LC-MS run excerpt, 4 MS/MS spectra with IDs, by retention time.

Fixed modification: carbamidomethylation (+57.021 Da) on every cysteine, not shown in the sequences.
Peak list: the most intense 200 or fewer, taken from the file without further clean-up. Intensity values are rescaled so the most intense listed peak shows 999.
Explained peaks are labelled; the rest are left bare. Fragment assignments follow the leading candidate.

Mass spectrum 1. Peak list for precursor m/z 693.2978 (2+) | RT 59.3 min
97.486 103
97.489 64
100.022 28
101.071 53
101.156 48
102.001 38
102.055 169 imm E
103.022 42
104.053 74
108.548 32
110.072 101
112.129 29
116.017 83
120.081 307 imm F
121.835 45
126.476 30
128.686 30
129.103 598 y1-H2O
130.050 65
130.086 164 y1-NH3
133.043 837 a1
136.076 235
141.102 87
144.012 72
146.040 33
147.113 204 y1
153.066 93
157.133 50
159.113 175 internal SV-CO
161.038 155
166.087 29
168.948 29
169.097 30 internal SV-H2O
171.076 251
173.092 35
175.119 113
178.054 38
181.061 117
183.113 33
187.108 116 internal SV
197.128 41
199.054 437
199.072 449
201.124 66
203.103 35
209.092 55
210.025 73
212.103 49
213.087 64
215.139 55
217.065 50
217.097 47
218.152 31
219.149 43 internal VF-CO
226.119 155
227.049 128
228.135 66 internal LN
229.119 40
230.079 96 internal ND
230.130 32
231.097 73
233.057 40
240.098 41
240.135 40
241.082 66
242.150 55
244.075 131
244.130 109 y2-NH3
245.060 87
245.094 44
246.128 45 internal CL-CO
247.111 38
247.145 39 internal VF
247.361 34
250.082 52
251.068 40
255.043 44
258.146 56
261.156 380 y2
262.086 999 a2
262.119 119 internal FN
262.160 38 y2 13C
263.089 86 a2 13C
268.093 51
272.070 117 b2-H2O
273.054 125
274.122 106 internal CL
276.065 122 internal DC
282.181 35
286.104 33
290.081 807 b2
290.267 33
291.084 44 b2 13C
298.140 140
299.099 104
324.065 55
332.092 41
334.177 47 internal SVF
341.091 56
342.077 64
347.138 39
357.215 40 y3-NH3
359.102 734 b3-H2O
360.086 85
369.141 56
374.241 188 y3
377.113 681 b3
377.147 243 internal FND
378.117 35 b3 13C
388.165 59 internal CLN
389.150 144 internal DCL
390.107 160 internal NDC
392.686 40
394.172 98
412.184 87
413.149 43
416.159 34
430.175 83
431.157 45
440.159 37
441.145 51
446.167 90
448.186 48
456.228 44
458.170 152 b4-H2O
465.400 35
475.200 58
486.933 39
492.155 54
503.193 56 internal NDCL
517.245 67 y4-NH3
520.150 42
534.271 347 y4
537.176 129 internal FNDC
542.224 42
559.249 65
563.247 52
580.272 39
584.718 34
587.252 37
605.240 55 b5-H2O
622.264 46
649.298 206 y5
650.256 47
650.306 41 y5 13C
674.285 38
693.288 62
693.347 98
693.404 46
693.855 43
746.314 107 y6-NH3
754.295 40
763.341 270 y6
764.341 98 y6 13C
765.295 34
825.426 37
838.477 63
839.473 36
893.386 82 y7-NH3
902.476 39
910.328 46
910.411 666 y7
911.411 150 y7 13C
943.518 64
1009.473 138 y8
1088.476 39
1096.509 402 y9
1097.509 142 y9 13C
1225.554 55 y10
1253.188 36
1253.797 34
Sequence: CESVFNDCLNK, probability 99%

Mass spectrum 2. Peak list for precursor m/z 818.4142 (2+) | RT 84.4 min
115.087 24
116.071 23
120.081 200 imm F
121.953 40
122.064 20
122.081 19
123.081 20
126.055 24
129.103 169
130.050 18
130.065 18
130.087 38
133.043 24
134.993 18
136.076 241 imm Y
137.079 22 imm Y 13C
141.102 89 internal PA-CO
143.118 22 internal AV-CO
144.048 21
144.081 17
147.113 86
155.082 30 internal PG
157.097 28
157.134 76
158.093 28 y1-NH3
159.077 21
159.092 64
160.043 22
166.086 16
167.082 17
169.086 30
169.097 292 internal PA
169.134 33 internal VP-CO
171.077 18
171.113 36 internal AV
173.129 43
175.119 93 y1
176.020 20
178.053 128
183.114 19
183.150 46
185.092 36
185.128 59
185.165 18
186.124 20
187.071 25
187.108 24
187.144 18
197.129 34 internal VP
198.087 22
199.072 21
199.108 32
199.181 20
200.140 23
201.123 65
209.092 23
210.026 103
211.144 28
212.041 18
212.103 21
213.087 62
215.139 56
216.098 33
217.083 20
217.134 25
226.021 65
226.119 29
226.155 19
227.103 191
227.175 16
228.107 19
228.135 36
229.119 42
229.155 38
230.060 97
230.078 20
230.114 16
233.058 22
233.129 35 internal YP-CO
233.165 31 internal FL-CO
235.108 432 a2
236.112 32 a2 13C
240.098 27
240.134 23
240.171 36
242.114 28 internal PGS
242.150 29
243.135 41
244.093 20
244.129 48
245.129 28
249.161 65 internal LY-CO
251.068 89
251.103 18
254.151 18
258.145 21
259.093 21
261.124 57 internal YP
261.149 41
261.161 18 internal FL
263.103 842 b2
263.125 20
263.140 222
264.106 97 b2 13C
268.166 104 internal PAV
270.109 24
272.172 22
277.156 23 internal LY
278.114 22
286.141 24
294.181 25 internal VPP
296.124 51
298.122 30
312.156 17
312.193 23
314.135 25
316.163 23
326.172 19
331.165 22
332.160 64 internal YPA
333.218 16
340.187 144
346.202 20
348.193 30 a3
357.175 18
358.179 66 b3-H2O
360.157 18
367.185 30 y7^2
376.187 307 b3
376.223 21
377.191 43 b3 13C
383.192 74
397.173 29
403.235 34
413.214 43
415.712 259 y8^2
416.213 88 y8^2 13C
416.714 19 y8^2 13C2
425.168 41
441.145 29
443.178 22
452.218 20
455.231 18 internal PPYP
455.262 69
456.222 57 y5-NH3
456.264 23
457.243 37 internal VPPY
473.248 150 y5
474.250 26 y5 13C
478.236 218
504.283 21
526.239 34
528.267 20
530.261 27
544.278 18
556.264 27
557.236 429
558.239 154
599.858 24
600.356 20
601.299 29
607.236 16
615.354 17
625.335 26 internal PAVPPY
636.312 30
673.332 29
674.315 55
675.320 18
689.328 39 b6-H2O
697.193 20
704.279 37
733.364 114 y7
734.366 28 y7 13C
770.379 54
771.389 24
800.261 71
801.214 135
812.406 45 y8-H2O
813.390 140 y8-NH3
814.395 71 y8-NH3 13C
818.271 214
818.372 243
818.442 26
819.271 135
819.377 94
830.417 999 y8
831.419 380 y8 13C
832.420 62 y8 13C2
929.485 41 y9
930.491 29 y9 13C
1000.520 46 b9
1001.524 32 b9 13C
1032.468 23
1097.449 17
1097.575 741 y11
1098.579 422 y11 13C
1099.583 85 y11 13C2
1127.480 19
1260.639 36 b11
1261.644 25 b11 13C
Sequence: DFLYPAVPPYPGSGR, probability 99%

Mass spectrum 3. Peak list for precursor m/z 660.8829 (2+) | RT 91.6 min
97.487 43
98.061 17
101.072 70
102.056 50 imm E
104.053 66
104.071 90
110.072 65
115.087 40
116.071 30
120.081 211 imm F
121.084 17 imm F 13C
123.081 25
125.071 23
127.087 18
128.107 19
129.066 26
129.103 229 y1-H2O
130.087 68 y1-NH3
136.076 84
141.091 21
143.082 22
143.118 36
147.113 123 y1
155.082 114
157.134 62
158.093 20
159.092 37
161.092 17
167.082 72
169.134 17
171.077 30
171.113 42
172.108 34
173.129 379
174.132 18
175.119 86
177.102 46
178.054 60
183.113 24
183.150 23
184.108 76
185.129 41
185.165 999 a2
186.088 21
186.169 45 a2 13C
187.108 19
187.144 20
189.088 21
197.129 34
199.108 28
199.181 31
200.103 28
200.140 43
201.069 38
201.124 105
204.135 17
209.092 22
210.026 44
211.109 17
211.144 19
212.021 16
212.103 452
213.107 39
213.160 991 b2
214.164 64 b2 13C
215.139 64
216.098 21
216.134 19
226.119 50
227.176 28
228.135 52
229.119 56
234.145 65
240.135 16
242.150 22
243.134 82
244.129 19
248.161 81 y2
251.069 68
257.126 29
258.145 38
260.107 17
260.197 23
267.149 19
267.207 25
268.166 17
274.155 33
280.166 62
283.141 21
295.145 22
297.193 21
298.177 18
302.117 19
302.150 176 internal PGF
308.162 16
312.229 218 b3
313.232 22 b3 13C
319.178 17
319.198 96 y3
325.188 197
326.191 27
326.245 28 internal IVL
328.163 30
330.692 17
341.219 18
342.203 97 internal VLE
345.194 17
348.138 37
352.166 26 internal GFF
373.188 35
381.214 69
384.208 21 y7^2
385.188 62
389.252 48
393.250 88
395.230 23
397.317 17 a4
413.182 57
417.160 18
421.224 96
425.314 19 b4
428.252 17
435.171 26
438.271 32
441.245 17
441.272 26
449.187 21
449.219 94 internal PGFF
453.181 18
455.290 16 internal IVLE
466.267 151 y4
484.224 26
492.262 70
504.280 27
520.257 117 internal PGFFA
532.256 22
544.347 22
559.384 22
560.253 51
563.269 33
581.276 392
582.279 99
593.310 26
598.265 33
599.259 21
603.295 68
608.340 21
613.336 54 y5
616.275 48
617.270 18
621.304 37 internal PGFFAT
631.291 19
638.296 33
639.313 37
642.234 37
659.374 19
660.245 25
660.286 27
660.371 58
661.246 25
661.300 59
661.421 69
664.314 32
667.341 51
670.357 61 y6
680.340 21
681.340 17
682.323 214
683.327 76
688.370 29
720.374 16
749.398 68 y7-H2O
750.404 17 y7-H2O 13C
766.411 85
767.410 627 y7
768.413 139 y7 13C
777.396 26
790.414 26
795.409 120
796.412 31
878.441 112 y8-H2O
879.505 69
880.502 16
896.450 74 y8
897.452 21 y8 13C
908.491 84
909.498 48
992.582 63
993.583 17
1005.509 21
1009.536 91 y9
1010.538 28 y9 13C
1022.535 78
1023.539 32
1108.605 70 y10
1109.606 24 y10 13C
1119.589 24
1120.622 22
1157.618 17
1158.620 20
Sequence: VIVLEPGFFATK, probability 99%

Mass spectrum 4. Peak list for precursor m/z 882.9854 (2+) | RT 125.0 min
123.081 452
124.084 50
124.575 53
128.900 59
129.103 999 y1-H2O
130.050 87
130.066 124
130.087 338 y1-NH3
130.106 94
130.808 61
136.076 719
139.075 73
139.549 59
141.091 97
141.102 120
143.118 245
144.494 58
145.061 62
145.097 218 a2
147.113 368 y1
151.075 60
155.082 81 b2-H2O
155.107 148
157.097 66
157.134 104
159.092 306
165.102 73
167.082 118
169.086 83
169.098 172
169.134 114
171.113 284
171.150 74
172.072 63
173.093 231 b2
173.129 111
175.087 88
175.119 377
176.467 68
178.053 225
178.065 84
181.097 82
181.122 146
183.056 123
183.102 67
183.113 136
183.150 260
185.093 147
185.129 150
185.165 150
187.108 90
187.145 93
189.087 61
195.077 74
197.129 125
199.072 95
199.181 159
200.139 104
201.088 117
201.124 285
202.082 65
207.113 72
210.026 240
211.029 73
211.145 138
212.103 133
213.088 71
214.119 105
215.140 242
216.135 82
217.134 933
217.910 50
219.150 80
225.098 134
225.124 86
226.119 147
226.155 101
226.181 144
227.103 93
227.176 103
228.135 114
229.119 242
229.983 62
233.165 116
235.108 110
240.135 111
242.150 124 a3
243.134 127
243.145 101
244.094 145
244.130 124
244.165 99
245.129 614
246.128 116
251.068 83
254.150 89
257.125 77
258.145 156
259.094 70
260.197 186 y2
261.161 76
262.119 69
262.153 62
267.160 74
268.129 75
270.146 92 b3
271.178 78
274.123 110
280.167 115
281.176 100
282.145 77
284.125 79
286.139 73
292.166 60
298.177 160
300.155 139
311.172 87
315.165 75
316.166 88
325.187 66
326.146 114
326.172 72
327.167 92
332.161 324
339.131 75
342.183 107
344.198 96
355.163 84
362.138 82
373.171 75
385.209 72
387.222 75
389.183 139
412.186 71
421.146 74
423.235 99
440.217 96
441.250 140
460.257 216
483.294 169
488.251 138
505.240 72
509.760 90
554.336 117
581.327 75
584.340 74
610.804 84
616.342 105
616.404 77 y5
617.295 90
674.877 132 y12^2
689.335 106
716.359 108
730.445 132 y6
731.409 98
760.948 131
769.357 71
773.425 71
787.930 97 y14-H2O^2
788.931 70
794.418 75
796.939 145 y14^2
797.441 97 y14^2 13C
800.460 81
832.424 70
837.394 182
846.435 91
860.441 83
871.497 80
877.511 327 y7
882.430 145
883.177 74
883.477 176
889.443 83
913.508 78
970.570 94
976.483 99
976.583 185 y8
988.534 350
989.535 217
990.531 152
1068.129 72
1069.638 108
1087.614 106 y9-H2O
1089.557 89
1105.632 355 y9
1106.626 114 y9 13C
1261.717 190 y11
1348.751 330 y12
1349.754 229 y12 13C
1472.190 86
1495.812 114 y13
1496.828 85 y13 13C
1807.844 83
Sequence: TAPFSGVEVFNKDLLK, probability 99%

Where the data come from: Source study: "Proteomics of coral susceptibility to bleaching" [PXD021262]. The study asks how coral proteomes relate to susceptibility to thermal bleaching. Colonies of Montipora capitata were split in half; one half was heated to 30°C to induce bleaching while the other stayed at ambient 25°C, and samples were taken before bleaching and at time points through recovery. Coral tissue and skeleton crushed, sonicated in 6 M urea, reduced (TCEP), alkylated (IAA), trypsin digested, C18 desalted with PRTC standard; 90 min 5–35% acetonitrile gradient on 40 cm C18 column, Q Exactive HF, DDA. Enzymatic digestion was performed using trypsin. Peptide fragmentation: HCD.